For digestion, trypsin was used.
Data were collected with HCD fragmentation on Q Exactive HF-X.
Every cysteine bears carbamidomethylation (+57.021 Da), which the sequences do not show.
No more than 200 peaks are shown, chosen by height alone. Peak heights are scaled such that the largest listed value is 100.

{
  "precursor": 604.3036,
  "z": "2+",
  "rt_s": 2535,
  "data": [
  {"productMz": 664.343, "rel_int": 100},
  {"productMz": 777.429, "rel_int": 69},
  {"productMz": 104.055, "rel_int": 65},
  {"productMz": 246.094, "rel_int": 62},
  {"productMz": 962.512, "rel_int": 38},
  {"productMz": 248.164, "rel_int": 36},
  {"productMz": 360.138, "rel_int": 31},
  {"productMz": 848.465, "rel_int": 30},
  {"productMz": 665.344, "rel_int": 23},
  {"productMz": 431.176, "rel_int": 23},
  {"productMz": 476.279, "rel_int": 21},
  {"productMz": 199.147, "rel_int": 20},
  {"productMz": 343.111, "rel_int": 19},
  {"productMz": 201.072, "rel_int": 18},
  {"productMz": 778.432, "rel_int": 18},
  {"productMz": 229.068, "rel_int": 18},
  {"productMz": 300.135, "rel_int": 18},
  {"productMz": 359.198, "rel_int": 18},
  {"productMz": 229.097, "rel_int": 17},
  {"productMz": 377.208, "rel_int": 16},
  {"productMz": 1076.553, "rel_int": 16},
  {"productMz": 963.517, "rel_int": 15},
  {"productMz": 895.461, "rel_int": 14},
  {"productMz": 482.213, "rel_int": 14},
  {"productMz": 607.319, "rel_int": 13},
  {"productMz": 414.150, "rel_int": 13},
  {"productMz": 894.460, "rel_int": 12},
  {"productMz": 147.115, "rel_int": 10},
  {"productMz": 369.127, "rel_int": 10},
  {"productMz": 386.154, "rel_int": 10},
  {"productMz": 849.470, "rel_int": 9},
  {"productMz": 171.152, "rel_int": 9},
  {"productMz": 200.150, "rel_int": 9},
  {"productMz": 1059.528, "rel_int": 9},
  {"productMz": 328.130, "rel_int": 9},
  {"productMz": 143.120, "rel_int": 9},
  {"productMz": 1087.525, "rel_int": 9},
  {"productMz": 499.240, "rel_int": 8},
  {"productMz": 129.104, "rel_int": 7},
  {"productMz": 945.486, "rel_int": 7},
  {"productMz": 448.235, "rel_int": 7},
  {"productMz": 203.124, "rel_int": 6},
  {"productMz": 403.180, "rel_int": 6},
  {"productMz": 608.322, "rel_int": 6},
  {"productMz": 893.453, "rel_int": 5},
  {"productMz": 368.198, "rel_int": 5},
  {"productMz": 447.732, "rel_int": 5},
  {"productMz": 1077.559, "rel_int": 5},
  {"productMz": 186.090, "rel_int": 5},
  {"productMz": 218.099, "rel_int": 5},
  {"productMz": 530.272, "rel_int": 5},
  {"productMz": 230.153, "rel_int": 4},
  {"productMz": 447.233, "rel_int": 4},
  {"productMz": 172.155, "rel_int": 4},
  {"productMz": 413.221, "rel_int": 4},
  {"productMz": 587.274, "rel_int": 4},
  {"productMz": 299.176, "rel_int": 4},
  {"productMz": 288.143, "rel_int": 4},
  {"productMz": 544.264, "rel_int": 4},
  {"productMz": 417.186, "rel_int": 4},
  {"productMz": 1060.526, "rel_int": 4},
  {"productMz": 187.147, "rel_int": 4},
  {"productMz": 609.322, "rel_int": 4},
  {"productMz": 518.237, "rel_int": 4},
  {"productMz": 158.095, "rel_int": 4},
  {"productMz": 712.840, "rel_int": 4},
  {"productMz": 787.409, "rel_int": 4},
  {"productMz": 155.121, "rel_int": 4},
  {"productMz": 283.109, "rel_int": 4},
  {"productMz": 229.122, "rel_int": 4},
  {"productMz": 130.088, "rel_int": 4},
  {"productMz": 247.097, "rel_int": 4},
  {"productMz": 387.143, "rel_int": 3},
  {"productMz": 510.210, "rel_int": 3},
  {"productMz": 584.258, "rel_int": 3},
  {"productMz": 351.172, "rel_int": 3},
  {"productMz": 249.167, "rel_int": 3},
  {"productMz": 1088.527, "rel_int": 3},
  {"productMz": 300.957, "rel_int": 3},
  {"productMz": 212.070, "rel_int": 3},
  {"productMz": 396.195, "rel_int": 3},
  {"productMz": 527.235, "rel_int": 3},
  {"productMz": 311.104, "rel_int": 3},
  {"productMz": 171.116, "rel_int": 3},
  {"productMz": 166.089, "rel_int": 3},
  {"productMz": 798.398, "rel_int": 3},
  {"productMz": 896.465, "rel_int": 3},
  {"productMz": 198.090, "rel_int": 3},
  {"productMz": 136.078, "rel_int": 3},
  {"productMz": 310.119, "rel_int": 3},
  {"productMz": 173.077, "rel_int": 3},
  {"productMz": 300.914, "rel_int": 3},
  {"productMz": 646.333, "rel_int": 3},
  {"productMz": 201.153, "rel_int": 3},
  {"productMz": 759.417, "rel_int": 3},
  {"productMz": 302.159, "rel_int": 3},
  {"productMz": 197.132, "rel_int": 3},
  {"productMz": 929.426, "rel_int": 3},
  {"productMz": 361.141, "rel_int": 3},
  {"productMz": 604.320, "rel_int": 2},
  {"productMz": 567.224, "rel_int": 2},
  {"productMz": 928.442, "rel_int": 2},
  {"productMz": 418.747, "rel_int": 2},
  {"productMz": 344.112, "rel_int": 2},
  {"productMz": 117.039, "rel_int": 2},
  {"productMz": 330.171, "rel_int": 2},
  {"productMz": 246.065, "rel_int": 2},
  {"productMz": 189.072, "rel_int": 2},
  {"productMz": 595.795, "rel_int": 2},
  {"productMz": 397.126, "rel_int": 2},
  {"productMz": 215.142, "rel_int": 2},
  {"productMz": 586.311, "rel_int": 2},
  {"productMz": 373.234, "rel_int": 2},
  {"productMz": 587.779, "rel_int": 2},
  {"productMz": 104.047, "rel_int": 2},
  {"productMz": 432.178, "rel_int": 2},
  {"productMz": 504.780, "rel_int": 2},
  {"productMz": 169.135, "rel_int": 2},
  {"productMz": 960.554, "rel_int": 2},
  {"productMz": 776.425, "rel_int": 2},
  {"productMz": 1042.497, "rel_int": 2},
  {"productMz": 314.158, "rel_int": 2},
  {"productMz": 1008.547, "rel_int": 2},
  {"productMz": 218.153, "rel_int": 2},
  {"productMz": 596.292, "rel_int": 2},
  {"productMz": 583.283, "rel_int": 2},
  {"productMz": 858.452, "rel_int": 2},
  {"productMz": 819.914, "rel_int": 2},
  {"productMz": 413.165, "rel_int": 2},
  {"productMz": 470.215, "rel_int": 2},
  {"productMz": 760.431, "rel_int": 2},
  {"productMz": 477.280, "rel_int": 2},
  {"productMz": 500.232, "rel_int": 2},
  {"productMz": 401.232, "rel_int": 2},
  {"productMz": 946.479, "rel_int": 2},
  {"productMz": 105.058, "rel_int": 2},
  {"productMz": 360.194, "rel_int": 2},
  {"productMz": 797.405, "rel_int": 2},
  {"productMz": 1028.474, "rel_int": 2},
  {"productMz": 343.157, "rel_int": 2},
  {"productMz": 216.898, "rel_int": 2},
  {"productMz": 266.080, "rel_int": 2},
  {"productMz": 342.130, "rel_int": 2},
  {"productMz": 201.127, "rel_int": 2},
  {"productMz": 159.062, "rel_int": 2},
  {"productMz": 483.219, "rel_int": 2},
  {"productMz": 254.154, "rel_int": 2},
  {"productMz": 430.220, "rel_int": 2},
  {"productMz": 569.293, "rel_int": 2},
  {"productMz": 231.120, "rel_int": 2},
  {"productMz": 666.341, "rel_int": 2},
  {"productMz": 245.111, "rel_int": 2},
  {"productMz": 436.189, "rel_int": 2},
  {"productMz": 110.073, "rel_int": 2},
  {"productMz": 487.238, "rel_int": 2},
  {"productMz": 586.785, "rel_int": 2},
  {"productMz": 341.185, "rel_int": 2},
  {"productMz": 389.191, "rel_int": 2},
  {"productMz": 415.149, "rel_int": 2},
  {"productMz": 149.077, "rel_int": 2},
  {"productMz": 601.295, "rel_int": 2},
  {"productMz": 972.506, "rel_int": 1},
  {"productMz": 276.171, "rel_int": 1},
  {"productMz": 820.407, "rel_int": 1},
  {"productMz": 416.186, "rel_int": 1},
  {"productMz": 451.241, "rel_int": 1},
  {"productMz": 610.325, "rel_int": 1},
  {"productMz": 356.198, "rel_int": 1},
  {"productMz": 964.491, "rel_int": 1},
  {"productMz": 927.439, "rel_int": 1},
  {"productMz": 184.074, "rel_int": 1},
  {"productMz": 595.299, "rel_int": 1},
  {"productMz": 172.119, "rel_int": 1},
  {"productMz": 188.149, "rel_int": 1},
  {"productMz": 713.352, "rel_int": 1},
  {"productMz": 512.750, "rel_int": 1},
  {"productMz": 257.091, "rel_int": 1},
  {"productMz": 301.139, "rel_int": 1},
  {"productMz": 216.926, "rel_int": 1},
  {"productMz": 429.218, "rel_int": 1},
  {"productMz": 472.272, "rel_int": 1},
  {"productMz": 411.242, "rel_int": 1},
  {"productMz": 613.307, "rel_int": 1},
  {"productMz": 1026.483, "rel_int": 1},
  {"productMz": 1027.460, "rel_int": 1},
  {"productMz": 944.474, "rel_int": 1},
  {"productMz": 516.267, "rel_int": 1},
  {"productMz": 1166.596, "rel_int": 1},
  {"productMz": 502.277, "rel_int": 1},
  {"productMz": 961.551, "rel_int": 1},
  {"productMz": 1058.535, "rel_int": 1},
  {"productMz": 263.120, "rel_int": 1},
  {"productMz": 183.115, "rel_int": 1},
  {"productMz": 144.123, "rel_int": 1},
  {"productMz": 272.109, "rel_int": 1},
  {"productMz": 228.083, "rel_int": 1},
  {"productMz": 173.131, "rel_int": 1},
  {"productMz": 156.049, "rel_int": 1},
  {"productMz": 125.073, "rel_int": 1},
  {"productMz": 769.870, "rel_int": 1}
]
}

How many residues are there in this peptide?
Residue count: 11.

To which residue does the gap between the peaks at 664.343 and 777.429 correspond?
Gap 113.086: leucine or isoleucine (L/I), residue mass 113.084.

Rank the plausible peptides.
#1 MNNALGMVETK (high, 99%)

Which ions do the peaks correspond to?
- 147.115: y1
- 248.164: y2
- 377.208: y3
- 476.279: y4
- 607.319: y5
- 664.343: y6
- 777.429: y7
- 848.465: y8
- 962.512: y9
- 1076.553: y10
- 246.094: b2
- 360.138: b3
- 431.176: b4
- 544.264: b5
- 129.104: y1-H2O
- 130.088: y1-NH3
- 230.153: y2-H2O
- 359.198: y3-H2O
- 646.333: y6-H2O
- 759.417: y7-H2O
- 945.486: y9-NH3
- 1059.528: y10-NH3
- 530.272: y10-NH3++
- 228.083: b2-H2O
- 229.068: b2-NH3
- 342.130: b3-H2O
- 343.111: b3-NH3
- 413.165: b4-H2O
- 414.150: b4-NH3
- 527.235: b5-NH3
- 584.258: b6-NH3
- 218.099: a2
- 403.180: a4
- 516.267: a5
- 595.299: prec-H2O++
- 595.795: prec-NH3++
- 143.120: internal LG-CO
- 158.095: internal NA-CO
- 171.116: internal LG
- 186.090: internal NA
- 189.072: internal GM
- 201.127: internal VE-CO
- 203.124: internal MV-CO
- 229.097: internal NN
- 229.122: internal VE
- 231.120: internal MV
- 288.143: internal GMV
- 299.176: internal NAL
- 300.135: internal NNA
- 302.159: internal LGM
- 330.171: internal VET
- 356.198: internal NALG
- 413.221: internal NNAL
- 417.186: internal GMVE
- 104.055: imm. M
- 105.058: imm. M isotope
- 144.123: internal LG-CO isotope
- 247.097: b2 isotope
- 249.167: y2 isotope
- 301.139: internal NNA isotope
- 344.112: b3-NH3 isotope
- 361.141: b3 isotope
- 432.178: b4 isotope
- 477.280: y4 isotope
- 596.292: prec-NH3++ isotope
- 608.322: y5 isotope
- 609.322: y5 2nd isotope
- 610.325: y5 3rd isotope
- 665.344: y6 isotope
- 778.432: y7 isotope
- 849.470: y8 isotope
- 963.517: y9 isotope
- 1060.526: y10-NH3 isotope
- 1077.559: y10 isotope

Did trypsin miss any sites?
Missed cleavages: none.

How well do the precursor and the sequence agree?
The expected m/z is 604.2941, making the error +15.7 ppm.